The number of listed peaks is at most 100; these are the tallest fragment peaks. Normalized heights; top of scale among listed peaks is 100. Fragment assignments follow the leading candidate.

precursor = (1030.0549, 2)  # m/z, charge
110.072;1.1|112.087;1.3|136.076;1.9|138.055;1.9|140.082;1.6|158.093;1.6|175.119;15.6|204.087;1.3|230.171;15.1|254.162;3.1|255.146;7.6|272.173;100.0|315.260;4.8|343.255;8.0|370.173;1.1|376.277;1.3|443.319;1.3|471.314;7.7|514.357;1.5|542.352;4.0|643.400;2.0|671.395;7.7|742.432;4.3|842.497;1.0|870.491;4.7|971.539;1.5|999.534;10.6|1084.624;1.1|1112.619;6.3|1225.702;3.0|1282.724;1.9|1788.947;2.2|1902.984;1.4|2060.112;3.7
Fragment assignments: y1 at 175.119, y2 at 272.173, b1 at 343.255, b2 at 471.314, b3 at 542.352, b4 at 671.395, b5 at 742.432, b6 at 870.491, b7 at 999.534, b8 at 1112.619, b9 at 1225.702, b10 at 1282.724, y1-NH3 at 158.093, y2-H2O at 254.162, y2-NH3 at 255.146, y3-NH3 at 370.173, a1 at 315.260, a2 at 443.319, a3 at 514.357, a4 at 643.400, a6 at 842.497, a7 at 971.539, a8 at 1084.624, imm(R-NH3) at 112.087, imm(Y) at 136.076, whole tag at 230.171
Putative peptide: [TMT6plex]-LQAEAQELLGYQVDPR, probability 99%
Molecular formula: C88[13C]4H148N23[15N]O29
Error: +0.2 ppm
Share of listed intensity explained: 94%
From protein: Large ribosomal subunit protein mL64 (GADD45GIP1, Q8TAE8)
Organism: Homo sapiens
Precursor neutral mass: 2058.095 Da
Residues the ladder does not order: Y11-D14

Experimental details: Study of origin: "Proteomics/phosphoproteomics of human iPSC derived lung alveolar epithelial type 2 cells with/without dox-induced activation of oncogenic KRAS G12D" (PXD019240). The sample was obtained from Homo sapiens. The sample: strain: iPSC line with NKX2-1 GFP and SFTPC tdTomato reporters; material: iPSC-derived alveolar epithelial type 2 cells; genotype: doxycycline-inducible KRAS G12D in AAVS1; extract: whole proteome; tmt mix: doxycycline vs vehicle. Enzymatic digestion was performed using trypsin. Acquisition was done on Q Exactive HF-X. Peaks come from MaxQuant's processed lists, in which most multiply charged fragments are given as 1+.